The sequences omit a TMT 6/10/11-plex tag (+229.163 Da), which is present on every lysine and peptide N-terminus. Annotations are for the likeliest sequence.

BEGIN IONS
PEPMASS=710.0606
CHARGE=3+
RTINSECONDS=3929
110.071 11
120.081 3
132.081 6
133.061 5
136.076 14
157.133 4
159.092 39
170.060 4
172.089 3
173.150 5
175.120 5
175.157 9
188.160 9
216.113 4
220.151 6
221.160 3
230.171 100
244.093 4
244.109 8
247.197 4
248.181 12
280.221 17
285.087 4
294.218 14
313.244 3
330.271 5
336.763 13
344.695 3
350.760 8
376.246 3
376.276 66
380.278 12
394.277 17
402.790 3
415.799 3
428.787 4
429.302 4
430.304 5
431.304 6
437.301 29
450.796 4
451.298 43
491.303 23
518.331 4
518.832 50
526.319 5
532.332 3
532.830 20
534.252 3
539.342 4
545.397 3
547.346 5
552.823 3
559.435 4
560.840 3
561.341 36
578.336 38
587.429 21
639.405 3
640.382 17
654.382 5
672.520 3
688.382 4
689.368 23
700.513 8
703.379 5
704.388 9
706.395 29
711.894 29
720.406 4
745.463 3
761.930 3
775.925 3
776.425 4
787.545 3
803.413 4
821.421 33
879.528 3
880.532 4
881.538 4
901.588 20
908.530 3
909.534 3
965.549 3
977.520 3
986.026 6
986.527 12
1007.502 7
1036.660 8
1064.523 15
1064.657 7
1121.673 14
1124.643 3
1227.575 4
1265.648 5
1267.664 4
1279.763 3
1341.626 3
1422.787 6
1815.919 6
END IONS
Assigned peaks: 136.076 [Imm-Y] | 159.092 [Imm-W] | 216.113 [internal GW-28] | 230.171 [intact tag] | 244.093 [internal DQ] | 244.109 [internal GW] | 294.218 [b1^2] | 344.695 [y4-18^2] | 350.760 [b2^2] | 376.276 [y1] | 394.277 [b3^2] | 451.298 [b4^2] | 491.303 [y2] | 532.830 [b5^2] | 552.823 [b6-17^2] | 559.435 [a1] | 561.341 [b6^2] | 578.336 [y3] | 587.429 [b1] | 654.382 [b7^2] | 672.520 [a2] | 688.382 [y4-18] | 689.368 [y4-17] | 700.513 [b2] | 703.379 [b8-17^2] | 704.388 [precursor-17^3] | 706.395 [y4] | 711.894 [b8^2] | 775.925 [b9^2] | 776.425 [b9^2 iso1] | 787.545 [b3] | 803.413 [y5-18] | 821.421 [y5] | 901.588 [b4] | 1007.502 [y6] | 1036.660 [a5] | 1064.523 [y7] | 1064.657 [b5] | 1121.673 [b6] | 1341.626 [y9] | 1422.787 [b8]
Best candidate: KISNYGWDQSDK [confident, 99%]
Mods: only the fixed ones; Monoisotopic mass: 2127.1569 Da; Error: +1.4 ppm; Matched intensity: 65%; Protein: Calcyclin-binding protein (CACYBP, Q9HB71); Residues: 74-85; Organism: Homo sapiens; Observed mass: 2127.160 Da; Residues whose order the peaks leave open: none

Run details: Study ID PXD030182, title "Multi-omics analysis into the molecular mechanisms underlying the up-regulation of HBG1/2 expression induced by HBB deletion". Sample source (organism): Homo sapiens. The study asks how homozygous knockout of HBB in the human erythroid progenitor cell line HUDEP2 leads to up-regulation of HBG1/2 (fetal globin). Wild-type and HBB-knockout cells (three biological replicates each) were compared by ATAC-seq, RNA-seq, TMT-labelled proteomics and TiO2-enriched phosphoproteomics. Recorded for this sample: strain: HUDEP2; material: cells; mixed conditions: wild type and HBB knockout. Protein digestion was performed with trypsin. Acquisition details: instrument LTQ Orbitrap, fragmentation HCD.